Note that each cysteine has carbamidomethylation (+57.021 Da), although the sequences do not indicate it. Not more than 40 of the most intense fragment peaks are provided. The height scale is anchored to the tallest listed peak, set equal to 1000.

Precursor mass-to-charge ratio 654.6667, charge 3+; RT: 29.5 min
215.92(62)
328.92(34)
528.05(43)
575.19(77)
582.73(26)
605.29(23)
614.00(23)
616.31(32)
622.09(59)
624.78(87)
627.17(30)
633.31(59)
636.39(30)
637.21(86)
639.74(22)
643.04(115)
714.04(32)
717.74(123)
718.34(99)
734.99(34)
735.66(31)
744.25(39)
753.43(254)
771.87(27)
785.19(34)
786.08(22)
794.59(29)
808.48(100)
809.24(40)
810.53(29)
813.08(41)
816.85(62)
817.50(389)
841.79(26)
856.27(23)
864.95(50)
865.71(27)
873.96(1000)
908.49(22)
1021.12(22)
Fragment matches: 622.09 = y5+; 1021.12 = y9+; 575.19 = y10++; 624.78 = y11++; 717.74 = y12++; 753.43 = y13++; 817.50 = y14++; 873.96 = y15++; 215.92 = b2+; 328.92 = b3+; 528.05 = b5+; 714.04 = b6+; 813.08 = b7+; 614.00 = b11++; 908.49 = b16++; 808.48 = y14-H2O++
Call: SQIQAWVKDGNLM(ox)VNDK
Posterior probability: 99%
Elemental formula: C84H136N24O28S; Monoisotopic mass: 1960.9677 Da; Error: +5.4 ppm; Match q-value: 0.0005; Species: Trichococcus patagoniensis; Measured neutral mass: 1960.978 Da; Residues the ladder does not order: S1-Q2, D9-N11, M13-D16

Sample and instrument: Sample origin: Trichococcus patagoniensis. Sample details: strain: DSM 18806T; material: cells; treatment: growth at 0 °C; extract: French press lysate, in-gel tryptic digest; fraction: gel slice c. Proteolysis was carried out with trypsin. Fragment spectra were generated by CID and measured on LTQ Orbitrap. Low-resolution MS/MS; allow 0.5 m/z on fragment masses.